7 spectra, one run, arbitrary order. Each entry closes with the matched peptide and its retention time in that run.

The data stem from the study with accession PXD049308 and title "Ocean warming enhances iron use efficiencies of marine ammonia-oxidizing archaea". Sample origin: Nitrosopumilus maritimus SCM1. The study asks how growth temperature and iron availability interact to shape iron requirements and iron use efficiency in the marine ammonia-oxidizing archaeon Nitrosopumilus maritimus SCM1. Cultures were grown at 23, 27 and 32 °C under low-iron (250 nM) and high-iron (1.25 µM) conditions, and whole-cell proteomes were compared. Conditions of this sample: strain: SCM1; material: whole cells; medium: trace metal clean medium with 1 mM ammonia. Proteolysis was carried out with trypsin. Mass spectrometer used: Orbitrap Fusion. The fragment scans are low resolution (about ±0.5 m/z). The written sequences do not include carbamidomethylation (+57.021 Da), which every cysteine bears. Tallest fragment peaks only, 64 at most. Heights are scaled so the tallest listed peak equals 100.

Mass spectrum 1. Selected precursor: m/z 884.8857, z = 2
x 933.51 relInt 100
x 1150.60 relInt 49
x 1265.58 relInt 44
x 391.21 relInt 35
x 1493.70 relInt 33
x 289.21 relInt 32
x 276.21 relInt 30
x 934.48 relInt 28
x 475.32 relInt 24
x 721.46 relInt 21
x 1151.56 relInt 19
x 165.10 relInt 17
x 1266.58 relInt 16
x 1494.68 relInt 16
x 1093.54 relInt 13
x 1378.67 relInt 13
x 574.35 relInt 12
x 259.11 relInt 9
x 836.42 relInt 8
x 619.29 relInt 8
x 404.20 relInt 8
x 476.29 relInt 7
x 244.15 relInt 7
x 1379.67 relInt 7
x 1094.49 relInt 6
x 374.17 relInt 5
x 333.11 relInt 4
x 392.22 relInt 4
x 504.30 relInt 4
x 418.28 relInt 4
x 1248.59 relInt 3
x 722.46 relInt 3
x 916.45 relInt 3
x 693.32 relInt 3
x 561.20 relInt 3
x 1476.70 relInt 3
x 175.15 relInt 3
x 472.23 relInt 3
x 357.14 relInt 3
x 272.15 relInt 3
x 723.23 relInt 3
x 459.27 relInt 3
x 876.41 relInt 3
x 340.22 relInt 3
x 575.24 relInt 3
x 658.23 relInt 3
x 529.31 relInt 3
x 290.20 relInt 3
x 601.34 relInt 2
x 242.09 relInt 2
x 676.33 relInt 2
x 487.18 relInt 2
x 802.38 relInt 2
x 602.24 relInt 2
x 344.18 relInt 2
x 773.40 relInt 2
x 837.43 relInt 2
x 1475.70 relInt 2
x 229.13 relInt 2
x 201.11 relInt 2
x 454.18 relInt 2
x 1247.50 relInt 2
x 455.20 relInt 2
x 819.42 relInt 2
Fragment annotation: y8 (933.51), y10 (1150.60), y11 (1265.58), b3 (391.21), y13 (1493.70), y2 (289.21), b2 (276.21), y8+i (934.48), y4 (475.32), y6 (721.46), y10+i (1151.56), y11+i (1266.58), y13+i (1494.68), y9 (1093.54), y12 (1378.67), y5 (574.35), b2-NH3 (259.11), y7 or b7 (836.42), b5 (619.29), y3 (404.20), y12+i (1379.67), y9+i (1094.49), b3-NH3 (374.17), b3+i (392.22), b4 (504.30), y11-NH3 (1248.59), y6+i (722.46), y13-NH3 (1476.70), y1 (175.15), y2-NH3 (272.15), y5+i (575.24), b6-H2O (658.23), b5-H2O (601.34), b6 (676.33), b4-NH3 (487.18), y14-H2O(2+) (802.38), y13-H2O (1475.70), y11-H2O (1247.50)
Sequence: FQDLDGCPDFVADNR
Probability correct: 0.99
Eluted at 25.4 min

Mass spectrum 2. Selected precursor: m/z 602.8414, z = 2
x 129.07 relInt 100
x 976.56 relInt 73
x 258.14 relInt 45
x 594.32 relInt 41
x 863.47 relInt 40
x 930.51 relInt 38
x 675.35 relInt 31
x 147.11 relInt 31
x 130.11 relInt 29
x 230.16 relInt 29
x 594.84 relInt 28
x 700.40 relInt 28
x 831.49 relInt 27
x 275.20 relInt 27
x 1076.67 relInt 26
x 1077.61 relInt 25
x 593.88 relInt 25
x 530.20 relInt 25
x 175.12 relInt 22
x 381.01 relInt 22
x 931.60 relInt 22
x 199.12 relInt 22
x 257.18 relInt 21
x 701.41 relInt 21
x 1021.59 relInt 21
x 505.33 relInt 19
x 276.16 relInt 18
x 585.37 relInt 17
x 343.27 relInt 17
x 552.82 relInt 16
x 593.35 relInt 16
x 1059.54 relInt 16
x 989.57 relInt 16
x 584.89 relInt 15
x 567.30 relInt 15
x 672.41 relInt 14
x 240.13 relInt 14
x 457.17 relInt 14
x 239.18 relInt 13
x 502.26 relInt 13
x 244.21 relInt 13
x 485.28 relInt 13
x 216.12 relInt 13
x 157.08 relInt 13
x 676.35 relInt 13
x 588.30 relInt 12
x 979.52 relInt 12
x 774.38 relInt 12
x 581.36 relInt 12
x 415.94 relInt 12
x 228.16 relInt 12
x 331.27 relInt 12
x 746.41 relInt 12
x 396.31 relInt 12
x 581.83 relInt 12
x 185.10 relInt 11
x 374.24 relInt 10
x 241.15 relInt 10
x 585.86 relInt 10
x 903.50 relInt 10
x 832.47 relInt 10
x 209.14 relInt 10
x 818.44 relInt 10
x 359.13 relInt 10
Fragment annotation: y1-H2O (129.07), y2-NH3 (258.14), precursor-H2O(2+) (594.32), b9 (930.51), y6 (675.35), y1 (147.11), b7 (700.40), b8 (831.49), y2 or a3 (275.20), y10 (1076.67), b5 (530.20), b9+i (931.60), b2-NH3 (199.12), y2-H2O (257.18), y4 (505.33), y10-NH3 (1059.54), y9 (989.57), a7 (672.41), a5 (502.26), b2 (216.12), y6+i (676.35), y7 (774.38), y3 (374.24), b8+i (832.47)
Sequence: KSSQVAVMVQK
Probability correct: 0.99
Eluted at 6.9 min

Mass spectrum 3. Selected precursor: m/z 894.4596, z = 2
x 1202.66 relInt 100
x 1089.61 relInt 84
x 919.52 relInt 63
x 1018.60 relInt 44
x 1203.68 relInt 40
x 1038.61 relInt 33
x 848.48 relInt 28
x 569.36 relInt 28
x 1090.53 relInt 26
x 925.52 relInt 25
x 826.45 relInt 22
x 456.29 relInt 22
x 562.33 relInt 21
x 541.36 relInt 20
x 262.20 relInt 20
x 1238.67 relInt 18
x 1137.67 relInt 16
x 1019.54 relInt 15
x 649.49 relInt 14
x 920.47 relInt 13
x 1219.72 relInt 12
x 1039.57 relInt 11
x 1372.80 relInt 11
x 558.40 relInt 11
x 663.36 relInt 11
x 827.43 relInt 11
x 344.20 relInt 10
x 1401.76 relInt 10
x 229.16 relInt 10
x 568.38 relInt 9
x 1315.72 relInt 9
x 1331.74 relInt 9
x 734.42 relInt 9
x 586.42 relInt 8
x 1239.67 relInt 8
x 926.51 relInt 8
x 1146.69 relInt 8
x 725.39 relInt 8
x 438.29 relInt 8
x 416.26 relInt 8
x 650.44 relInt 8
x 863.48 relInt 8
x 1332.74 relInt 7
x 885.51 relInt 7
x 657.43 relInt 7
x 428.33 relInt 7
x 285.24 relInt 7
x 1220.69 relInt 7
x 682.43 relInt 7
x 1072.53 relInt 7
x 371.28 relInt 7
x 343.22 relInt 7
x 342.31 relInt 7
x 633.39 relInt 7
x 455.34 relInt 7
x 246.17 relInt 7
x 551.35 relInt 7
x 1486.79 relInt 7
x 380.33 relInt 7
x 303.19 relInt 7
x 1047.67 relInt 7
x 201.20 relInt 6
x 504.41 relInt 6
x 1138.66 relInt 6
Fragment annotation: y12 (1202.66), y11 (1089.61), y9 (919.52), y10 (1018.60), y12+i (1203.68), y8 (848.48), b6-NH3 (569.36), y11+i (1090.53), b5-NH3 (456.29), y5 (562.33), y2 (262.20), y10+i (1019.54), y13-H2O(2+) (649.49), y9+i (920.47), y14 (1372.80), a6 (558.40), y6 (663.36), b6-H2O (568.38), y13 (1315.72), y7 (734.42), b6 (586.42), b4 (416.26), precursor-H2O(2+) (885.51), b3-NH3 (285.24), b7-NH3 (682.43), y11-NH3 (1072.53), b5-H2O (455.34), y15 (1486.79)
Sequence: GIMNGIIAVANATGQDSR
Probability correct: 0.99
Eluted at 39.3 min

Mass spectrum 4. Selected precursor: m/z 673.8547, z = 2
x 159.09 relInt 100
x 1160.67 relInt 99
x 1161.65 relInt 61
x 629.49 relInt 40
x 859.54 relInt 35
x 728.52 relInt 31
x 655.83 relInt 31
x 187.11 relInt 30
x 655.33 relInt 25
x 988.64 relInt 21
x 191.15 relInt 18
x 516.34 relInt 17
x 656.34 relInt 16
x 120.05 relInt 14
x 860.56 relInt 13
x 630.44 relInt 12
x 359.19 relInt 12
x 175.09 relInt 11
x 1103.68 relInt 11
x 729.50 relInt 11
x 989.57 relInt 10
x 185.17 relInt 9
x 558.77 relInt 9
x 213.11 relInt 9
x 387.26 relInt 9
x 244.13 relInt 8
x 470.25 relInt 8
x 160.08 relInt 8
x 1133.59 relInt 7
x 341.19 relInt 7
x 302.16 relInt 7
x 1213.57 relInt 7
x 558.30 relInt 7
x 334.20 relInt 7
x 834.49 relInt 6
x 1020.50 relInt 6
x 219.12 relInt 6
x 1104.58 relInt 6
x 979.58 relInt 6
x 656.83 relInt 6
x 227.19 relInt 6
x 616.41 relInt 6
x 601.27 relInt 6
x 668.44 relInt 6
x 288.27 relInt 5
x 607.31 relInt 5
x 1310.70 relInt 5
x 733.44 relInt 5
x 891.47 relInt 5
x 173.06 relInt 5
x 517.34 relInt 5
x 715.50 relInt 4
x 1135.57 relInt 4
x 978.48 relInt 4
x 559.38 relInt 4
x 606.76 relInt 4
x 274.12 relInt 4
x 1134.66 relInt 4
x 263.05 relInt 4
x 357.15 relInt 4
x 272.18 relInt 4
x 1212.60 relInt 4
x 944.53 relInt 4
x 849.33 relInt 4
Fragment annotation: a2 (159.09), y10 (1160.67), y10+i (1161.65), y5 (629.49), y7 (859.54), y6 (728.52), b2 (187.11), y8 (988.64), y4 (516.34), y7+i (860.56), y5+i (630.44), b4 (359.19), y1 (175.09), y9 (1103.68), y6+i (729.50), y8+i (989.57), y3 (387.26), b3 (244.13), b5-H2O (470.25), b4-H2O (341.19), y9+i (1104.58), b6-H2O (601.27), y2 (288.27), y4+i (517.34)
Sequence: SVGDEMVLEVLR
Probability correct: 0.99
Eluted at 41.3 min

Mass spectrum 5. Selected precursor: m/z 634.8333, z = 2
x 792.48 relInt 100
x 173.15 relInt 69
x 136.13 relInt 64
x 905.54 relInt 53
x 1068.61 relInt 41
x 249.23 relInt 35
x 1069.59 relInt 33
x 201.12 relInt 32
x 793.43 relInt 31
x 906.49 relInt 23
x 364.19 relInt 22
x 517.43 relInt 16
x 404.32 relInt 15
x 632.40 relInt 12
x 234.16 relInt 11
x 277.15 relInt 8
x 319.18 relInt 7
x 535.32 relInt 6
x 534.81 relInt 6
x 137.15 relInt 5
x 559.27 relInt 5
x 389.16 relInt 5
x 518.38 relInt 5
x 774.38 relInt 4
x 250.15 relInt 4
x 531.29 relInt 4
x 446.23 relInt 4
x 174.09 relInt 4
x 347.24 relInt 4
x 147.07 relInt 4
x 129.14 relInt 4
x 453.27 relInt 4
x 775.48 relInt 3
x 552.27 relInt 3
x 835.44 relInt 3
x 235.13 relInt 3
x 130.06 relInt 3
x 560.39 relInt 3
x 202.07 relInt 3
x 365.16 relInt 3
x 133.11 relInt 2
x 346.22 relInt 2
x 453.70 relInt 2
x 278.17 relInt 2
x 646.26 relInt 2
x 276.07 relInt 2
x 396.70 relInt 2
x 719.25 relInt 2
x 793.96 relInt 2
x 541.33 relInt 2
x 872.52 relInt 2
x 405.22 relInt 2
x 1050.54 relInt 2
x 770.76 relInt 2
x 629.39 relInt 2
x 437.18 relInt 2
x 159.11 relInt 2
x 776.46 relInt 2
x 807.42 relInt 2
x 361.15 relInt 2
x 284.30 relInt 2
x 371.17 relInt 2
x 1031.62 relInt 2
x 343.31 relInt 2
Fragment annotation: y7 (792.48), a2 (173.15), immonium Y (136.13), y8 (905.54), y9 (1068.61), y9+i (1069.59), b2 (201.12), y7+i (793.43), y8+i (906.49), b3 (364.19), y5 (517.43), y4 (404.32), y6 (632.40), y2 (234.16), y9(2+) (534.81), y5+i (518.38), y7-H2O (774.38), y3 (347.24), y1 (147.07), y1-H2O (129.14), y8(2+) (453.27), b3+i (365.16), b3-H2O (346.22), y4+i (405.22), y9-H2O (1050.54)
Sequence: SLYICDLGLSK
Probability correct: 0.99
Eluted at 32.5 min

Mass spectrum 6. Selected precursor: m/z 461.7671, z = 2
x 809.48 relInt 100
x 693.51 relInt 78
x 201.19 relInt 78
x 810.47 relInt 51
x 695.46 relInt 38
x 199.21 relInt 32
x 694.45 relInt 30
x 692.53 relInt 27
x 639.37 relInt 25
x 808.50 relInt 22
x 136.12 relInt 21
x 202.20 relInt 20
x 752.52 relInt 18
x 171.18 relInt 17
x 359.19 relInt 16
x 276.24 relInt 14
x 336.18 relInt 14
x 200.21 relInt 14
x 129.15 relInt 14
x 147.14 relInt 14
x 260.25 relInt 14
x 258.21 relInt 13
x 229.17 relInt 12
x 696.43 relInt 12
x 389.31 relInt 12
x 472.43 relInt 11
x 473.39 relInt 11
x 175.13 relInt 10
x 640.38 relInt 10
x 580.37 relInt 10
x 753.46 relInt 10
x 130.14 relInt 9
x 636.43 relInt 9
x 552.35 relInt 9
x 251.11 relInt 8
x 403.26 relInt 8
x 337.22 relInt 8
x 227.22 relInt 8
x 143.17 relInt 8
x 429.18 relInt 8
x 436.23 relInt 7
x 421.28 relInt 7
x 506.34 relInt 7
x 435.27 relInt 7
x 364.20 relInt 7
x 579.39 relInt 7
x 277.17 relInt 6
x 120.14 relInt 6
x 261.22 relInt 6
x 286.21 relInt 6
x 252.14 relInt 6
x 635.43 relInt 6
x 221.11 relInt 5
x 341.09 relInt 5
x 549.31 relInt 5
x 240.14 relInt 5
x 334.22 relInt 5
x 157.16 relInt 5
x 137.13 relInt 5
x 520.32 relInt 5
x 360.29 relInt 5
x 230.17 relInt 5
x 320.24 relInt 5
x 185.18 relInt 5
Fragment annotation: y7 (809.48), y7+i (810.47), y5 (639.37), immonium Y (136.12), y6 (752.52), b2 (171.18), y2 (276.24), y1-H2O (129.15), y1 (147.14), y2-H2O (258.21), y3 (389.31), y5+i (640.38), y6+i (753.46), y4 (552.35), a2 (143.17), a5 (506.34), y5(2+) (320.24)
Sequence: IGLSYLEK
Probability correct: 0.99
Eluted at 24.3 min

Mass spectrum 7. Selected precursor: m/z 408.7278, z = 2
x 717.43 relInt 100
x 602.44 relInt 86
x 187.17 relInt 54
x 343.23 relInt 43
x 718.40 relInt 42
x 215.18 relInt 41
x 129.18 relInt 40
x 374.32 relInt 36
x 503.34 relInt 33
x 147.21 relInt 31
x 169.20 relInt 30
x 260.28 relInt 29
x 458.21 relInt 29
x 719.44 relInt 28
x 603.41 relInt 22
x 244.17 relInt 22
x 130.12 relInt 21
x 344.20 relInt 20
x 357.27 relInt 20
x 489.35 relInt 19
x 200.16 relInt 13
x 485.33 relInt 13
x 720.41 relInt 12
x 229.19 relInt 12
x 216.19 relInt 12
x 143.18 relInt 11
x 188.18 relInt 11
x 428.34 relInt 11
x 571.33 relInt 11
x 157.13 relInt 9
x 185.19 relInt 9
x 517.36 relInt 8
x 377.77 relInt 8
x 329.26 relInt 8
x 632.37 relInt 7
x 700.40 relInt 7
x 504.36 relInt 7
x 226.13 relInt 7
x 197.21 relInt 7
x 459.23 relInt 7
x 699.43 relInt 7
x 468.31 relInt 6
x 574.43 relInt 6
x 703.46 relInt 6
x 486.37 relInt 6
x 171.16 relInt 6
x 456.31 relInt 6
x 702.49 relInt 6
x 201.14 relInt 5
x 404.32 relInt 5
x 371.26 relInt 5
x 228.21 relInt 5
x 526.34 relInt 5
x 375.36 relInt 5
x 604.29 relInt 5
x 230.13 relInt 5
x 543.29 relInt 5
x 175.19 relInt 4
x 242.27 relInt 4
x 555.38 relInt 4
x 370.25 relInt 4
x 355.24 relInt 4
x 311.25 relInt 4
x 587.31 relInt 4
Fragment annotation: y6 (717.43), y5 (602.44), a2 (187.17), y6+i (718.40), b2 (215.18), y1-H2O (129.18), y3 (374.32), y4 (503.34), y1 (147.21), y2 (260.28), y5+i (603.41), y3-NH3 (357.27), y4-H2O (485.33), y6-NH3 (700.40), y4+i (504.36), b2-H2O (197.21), y6-H2O (699.43), y3+i (375.36), y2-H2O (242.27)
Sequence: VDVENIK
Probability correct: 0.99
Eluted at 9.2 min